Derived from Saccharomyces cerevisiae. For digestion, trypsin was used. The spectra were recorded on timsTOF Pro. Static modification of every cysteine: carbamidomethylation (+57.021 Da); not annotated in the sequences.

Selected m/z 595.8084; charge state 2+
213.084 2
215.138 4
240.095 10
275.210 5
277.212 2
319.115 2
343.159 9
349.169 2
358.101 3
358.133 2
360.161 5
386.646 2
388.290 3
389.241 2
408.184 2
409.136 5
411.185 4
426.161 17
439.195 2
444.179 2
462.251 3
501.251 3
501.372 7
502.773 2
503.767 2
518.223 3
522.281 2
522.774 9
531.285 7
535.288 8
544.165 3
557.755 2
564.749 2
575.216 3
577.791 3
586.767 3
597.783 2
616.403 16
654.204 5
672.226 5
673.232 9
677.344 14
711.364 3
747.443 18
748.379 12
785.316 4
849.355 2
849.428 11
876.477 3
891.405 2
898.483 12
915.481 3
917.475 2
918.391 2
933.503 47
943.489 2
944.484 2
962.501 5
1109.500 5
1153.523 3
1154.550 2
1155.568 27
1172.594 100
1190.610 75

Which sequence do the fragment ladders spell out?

Precursor m/z 595.8084 at 2+ works out to 1189.602 Da neutral mass.

y series, read from the C-terminus, beginning at water plus a proton (19.018):
y2 275.210: +256.192 = maybe K + K
y3 388.290: +113.080 = L/I
y4 501.372: +113.082 = L/I
y5 616.403: +115.031 = D
y6 747.443: +131.040 = M
y7 876.477: +129.034 = E
y8 933.503: +57.026 = G
Whole peptide (MH+) minus the last y ion: 257.11 = tentatively A + W, or E + Q, order unknown

b ions read from the N-terminal end; the starting point is a proton (1.007):
b ion 444.179: +443.172 = an unresolved gap
b ion 575.216: +131.037 = M

So far the sequence reads <257.11>GEMDLL<256.192>, with masses in place of the unread parts. I and L are not distinguished.

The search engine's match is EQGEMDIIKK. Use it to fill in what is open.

257.11 = EQ (calculated 257.101)
256.192 = KK (calculated 256.190)
Total: 1189.601 Da calculated, 1189.602 Da from the precursor.

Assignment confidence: 0.99
Ion assignments: 240.095 b2-H2O | 275.210 y2 | 360.161 int. MDI | 388.290 y3 | 426.161 b4-H2O | 444.179 b4 | 501.372 y4 | 522.281 y9-H2O²⁺ | 522.774 y9-NH3²⁺ | 531.285 y9²⁺ | 575.216 b5 | 616.403 y5 | 672.226 b6-H2O | 747.443 y6 | 785.316 b7-H2O | 876.477 y7 | 915.481 y8-H2O | 933.503 y8 | 1190.610 prec
Probably co-isolated: NDLTASQLSDK, 2+, precursor 596.30. Ions: 343.159 b3 | 349.169 y3 | 462.251 y4 | 677.344 y6 | 748.379 y7 | 849.428 y8